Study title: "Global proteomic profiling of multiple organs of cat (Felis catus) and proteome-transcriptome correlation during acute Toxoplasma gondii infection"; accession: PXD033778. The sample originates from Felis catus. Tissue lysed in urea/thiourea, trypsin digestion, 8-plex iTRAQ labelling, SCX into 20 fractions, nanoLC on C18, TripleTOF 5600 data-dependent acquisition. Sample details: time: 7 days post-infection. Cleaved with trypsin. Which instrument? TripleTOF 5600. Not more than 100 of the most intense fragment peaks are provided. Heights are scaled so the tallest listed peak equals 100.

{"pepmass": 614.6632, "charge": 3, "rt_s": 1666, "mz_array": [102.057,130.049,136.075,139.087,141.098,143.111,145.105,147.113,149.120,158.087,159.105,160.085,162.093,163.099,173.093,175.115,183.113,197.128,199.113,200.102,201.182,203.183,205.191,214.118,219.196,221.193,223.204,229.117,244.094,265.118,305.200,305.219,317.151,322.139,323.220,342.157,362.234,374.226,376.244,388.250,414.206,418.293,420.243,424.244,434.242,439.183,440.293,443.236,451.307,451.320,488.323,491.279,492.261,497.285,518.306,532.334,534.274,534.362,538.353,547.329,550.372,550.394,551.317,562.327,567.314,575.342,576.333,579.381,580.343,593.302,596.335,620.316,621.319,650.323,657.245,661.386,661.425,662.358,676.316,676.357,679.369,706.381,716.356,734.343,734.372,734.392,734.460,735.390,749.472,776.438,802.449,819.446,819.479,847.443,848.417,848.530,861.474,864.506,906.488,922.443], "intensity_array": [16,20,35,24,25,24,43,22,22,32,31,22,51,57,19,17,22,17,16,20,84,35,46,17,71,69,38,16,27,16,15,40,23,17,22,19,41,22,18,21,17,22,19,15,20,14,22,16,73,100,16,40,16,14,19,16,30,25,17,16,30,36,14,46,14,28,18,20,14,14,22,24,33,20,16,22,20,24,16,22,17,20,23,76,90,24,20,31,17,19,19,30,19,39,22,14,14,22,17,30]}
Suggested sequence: (+304.21)-GEENLMDAQVK(+304.21) [99%]
Monoisotopic mass: 1840.9814 Da
Intensity explained: 19%
Backbone bonds with an ion: 9 of 10
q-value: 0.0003
From protein: T-complex protein 1 subunit theta (CCT8, A0ABI7Y1X6)
Position in protein: 271-281
Stretches of unproven order: A8-Q9
Matched peaks: y1 451.320, b4 734.372, b1 362.234, b2 491.279, b5 847.443, y2 550.394, a5 819.446, b3 620.316, b4-H2O 716.356, y5 864.506, y9++ 676.357, y3-NH3 661.425, y4 749.472, y5-NH3++ 424.244